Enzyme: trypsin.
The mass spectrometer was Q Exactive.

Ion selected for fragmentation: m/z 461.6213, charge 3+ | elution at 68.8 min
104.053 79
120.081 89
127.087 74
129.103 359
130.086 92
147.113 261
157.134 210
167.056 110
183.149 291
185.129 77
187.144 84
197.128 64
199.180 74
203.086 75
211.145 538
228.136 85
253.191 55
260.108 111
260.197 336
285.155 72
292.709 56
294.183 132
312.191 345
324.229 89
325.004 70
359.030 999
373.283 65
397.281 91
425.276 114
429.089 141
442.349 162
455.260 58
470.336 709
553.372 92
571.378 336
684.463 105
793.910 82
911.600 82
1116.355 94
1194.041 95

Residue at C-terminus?
Lysine [K].

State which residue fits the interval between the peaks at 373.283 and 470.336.
The gap comes to 97.053. The residue that fits is proline (P), residue mass 97.053.

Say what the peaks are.
470.336 (y4), 129.103 (y1-H2O), 312.191 (internal-ITP), 571.378 (y5), 260.197 (y2), 147.113 (y1), 157.134 (a2), 294.183 (internal-ITP-H2O), 425.276 (internal-LITP), 260.108 (internal-AMG), 684.463 (y6), 553.372 (y5-H2O), 130.086 (y1-NH3), 324.229 (internal-PLI), 228.136 (internal-GGL), 187.144 (y3++), 911.600 (y9), 104.053 (imm. M), 185.129 (b2), 373.283 (y3)

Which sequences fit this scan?
1. IAMGVGGLITPLIK | 99%

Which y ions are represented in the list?
y1, y2, y3, y4, y5, y6 and y9.

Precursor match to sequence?
From the calculated m/z, 461.6195, an error of +3.9 ppm follows.

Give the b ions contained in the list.
b2.

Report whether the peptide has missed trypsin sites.
There are none.